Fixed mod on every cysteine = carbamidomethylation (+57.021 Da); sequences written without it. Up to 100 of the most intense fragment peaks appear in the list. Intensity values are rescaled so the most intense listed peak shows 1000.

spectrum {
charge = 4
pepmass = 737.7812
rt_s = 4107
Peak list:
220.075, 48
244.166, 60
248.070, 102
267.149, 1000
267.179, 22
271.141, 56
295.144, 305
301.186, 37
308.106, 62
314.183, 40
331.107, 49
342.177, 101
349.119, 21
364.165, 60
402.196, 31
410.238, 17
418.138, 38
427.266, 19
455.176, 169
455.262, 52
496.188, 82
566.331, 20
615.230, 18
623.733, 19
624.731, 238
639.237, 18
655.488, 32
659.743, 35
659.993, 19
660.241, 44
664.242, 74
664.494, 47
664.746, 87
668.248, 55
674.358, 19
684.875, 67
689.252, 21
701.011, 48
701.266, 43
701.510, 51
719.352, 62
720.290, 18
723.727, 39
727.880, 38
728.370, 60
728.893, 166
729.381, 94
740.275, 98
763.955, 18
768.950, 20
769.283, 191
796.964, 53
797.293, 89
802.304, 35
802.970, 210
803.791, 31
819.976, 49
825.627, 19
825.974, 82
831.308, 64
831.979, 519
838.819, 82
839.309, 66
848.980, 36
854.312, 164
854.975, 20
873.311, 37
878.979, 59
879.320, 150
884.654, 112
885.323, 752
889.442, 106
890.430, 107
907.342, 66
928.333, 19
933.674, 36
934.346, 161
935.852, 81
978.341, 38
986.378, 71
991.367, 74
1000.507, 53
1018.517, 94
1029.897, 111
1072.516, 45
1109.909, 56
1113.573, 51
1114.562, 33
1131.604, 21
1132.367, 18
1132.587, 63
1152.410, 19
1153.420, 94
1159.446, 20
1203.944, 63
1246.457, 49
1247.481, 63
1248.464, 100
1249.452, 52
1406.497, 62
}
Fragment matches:
364.17: y3
668.25: y6
797.29: y7
854.31: y8
991.37: y9
496.19: y9 2+
1248.46: y11
624.73: y11 2+
689.25: y12 2+
838.82: y15 2+
907.34: y16 2+
935.85: y17 2+
986.38: y18 2+
1029.90: y19 2+
1109.91: y20 2+
740.28: y20 3+
1153.42: y21 2+
769.28: y21 3+
1203.94: y22 2+
802.97: y22 3+
831.98: y23 3+
885.32: y24 3+
664.24: y24 4+
934.35: y25 3+
701.01: y25 4+
295.14: b2
455.18: b3
267.15: a2
220.08: internal-CS-CO
248.07: internal-CS
308.11: internal-FC
331.11: internal-CST-H2O
349.12: internal-CST
664.49: y24 4+ isotope
664.75: y24 4+ 2nd isotope
701.27: y25 4+ isotope
701.51: y25 4+ 2nd isotope
Hits:
  FFCSTSCSTGHANNEPCHGEGSCGCK - very high
PTMs: only the fixed ones; Mass error: +4.1 ppm; Backbone bonds with an ion: 18 of 25; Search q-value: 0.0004; Precursor neutral mass: 2947.096 Da; Residues the ladder does not order: A12-N14, P16-C17, G21-C23, G24-K26

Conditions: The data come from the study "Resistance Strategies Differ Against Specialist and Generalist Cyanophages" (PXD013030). Conditions of this sample: organism: Synechococcus; treatment: cyanophage infection. The proteins were cleaved with trypsin. Acquisition details: instrument Q Exactive, fragmentation HCD.